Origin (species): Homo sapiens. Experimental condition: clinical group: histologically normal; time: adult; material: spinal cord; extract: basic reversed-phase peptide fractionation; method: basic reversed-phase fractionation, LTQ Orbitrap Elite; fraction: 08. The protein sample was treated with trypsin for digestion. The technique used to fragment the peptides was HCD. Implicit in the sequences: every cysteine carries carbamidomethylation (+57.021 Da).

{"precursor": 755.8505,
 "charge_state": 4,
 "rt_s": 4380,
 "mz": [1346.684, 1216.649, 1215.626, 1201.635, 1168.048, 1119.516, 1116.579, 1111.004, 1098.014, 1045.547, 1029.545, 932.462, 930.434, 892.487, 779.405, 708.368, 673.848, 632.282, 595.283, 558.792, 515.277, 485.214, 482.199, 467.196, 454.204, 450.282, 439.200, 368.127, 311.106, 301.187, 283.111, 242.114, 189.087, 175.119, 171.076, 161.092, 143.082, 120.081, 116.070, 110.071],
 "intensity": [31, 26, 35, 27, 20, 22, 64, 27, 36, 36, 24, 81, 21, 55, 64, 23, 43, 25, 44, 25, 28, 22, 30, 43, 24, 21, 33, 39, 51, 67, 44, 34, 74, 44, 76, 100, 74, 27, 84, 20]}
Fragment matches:
  175.119 y1
  450.282 y3
  708.368 y5
  779.405 y6
  892.487 y7
  1029.545 y8
  515.277 y8^2+
  1116.579 y9
  558.792 y9^2+
  1346.684 y11
  673.848 y11^2+
  1119.516 y19^2+
  189.087 b2
  1111.004 y19-NH3^2+
  171.076 b2-H2O
  242.114 b3-H2O
  161.092 a2
  110.071 imm H
  120.081 imm F
Ranked matches:
- STAGDTHLGGEDFDN[+0.9840]RMVSHLAEEFKR - 85%
Mods: deamidation on N15; Chemical formula: C127H194N38O46S; Calculated monoisotopic mass: 3019.3730 Da; Mass error: -0.0 ppm; Bonds covered: 10 of 26; Taxon: Homo sapiens; Residues the ladder does not order: S1-T2, A3-L8, G9-R16, M17-V18, F25-K26